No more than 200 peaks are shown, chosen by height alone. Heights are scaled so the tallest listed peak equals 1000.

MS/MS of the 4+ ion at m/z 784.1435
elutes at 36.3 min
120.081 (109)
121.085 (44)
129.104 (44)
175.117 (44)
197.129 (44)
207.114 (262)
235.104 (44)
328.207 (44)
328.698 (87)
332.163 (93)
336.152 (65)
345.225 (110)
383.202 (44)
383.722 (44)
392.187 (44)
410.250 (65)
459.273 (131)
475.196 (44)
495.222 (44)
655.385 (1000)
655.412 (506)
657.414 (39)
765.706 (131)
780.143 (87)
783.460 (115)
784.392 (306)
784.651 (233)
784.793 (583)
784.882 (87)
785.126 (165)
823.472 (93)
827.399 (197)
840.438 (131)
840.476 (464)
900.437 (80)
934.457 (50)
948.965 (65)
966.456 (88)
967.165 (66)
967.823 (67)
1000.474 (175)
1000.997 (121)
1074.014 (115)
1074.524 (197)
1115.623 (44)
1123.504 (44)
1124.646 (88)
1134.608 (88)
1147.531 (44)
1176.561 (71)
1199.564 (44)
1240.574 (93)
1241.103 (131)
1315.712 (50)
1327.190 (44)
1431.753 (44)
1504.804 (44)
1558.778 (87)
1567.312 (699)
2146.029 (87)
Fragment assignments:
y1 +R 175.117
y3 +VA 345.225
y4 +N 459.273
y6 +PV 655.385
y8 +GQ 840.476
y10 +FF 1134.608
y25+++ 967.165
b2 +AY 235.104
b3 +T 336.152
b17++ 1000.474
b18++ +F 1074.014
b19++ +F 1147.531
a2 207.114
int(PV) 197.129
F immonium 120.081
b18++ iso1 1074.524
Candidates:
* AYTTFSQTKNDQLKEPM[Oxidation]FFGQPVNVAR, 0.90
Molecular formula: C140H213N37O43S
Calculated monoisotopic mass: 3132.5339 Da
Precursor error: +3.5 ppm
Matched intensity: 36%
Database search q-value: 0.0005
Source protein: Ribonucleoside-diphosphate reductase 1 subunit beta (nrdB, P69925)
Organism: Escherichia coli
Precursor neutral mass: 3132.545 Da

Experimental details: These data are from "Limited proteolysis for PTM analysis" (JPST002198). The protease used was trypsin. The mass spectrometer was TripleTOF 5600.